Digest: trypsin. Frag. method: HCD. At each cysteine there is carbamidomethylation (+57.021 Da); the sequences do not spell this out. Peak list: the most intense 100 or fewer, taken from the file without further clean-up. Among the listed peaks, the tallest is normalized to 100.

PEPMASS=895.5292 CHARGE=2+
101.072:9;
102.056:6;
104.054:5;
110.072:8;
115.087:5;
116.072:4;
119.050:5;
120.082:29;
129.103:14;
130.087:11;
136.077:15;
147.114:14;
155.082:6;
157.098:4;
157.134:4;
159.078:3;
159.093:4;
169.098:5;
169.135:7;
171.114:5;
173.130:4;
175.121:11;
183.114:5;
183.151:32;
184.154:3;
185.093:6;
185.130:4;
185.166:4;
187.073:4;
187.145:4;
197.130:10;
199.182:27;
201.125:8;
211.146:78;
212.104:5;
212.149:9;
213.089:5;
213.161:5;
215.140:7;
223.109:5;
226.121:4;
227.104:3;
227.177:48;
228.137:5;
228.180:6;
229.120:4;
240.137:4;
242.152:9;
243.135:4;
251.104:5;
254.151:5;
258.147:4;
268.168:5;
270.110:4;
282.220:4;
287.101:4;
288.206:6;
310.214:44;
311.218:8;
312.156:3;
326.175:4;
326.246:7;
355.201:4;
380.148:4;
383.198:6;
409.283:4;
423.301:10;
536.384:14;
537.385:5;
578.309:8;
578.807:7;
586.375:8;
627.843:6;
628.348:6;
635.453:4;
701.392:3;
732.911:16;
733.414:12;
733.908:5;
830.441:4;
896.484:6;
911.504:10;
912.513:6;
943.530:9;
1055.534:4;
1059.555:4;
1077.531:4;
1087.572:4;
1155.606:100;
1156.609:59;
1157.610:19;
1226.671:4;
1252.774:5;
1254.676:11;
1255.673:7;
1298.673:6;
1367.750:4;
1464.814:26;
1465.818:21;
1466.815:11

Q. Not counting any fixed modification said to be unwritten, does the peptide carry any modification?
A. Yes. On the peptide: deamidation on Q10.

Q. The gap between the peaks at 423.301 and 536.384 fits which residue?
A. The step is 113.083; leucine or isoleucine (L/I) has residue mass 113.084 and matches it.

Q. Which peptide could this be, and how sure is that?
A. LLVPLVPDLQ(+0.98)DVAQLR
Certainty: 98%
Runners-up: nothing close

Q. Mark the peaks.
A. 175.12: y1; 288.21: y2; 586.38: y5; 701.39: y6; 830.44: y7; 943.53: y8; 1155.61: y10; 578.31: y10++; 1254.68: y11; 627.84: y11++; 1367.75: y12; 1464.81: y13; 732.91: y13++; 227.18: b2; 326.25: b3; 423.30: b4; 536.38: b5; 635.45: b6; 199.18: a2; 310.21: LVP internal; 312.16: VPD internal; 326.18: PDL internal; 409.28: VPLV internal; 101.07: immonium Q; 228.18: b2 isotope; 311.22: LVP internal isotope; 537.39: b5 isotope; 578.81: y10++ isotope; 628.35: y11++ isotope; 733.41: y13++ isotope; 1156.61: y10 isotope; 1157.61: y10 2nd isotope; 1255.67: y11 isotope; 1465.82: y13 isotope; 1466.82: y13 2nd isotope

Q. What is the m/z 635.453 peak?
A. The ion observed at m/z 635.453 is b6. It represents the first 6 residues (LLVPLV), charge 1+.

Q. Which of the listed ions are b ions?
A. b2, b3, b4, b5 and b6.

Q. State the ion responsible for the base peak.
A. The m/z 1155.606 peak is y10, meaning the last 10 residues (PDLQDVAQLR), charge 1+.

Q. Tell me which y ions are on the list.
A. y1, y2, y5, y6, y7, y8, y10, y11, y12 and y13.